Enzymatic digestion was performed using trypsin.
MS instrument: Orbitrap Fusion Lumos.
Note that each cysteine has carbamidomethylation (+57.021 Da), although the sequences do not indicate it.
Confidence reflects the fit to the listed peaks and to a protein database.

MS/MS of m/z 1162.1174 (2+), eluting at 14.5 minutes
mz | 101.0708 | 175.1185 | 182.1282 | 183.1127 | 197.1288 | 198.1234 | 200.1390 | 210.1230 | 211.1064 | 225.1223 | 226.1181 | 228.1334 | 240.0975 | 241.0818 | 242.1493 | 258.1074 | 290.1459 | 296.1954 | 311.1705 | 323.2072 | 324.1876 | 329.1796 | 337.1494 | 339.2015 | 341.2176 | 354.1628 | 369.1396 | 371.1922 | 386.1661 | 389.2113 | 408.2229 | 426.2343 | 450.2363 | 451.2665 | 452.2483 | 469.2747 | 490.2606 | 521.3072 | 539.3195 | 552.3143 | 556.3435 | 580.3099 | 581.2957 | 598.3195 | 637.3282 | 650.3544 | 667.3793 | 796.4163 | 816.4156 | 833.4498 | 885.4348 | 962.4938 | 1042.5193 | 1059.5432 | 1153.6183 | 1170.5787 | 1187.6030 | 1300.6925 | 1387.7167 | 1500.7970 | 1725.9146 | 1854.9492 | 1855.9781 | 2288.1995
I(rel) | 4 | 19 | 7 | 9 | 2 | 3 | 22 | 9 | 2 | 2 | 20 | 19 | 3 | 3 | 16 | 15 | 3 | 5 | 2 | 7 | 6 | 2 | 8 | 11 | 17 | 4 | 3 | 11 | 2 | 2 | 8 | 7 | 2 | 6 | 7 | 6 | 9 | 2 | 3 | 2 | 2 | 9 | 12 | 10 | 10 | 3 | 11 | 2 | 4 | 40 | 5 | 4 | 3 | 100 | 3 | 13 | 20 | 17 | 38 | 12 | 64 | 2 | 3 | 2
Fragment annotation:
a1	101.0708
y1	175.1185
PV internal	197.1288
PQ-CO internal	198.1234
a2	200.1390
b2-H2O	210.1230
b2-NH3	211.1064
PQ internal	226.1181
b2	228.1334
QE-H2O internal	240.0975
IQ internal	242.1493
QE internal	258.1074
y2	290.1459
QLS-H2O internal	311.1705
b3-H2O	323.2072
b3-NH3	324.1876
QLS internal	329.1796
PQL internal	339.2015
b3	341.2176
IQE internal	371.1922
y3	389.2113
PQLS internal	426.2343
b4-H2O	451.2665
b4-NH3	452.2483
b4	469.2747
y4	490.2606
PQLSL internal	539.3195
b5-H2O	580.3099
b5-NH3	581.2957
b5	598.3195
y5	637.3282
PQLSLQ internal	667.3793
y7-NH3	816.4156
y7	833.4498
y8	962.4938
y9-NH3	1042.5193
y9	1059.5432
y10-NH3	1170.5787
y10	1187.6030
y11	1300.6925
y12	1387.7167
y13	1500.7970
y15	1725.9146
y16	1854.9492
Matches: {"QVIQEPQLSLQPEPVFTVDR": "confident"}
Formula: C104H167N27O33
Calculated monoisotopic mass: 2322.2220 Da
Explained intensity: 89%
Bond coverage: 16 of 19
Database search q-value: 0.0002
Precursor neutral mass: 2322.220 Da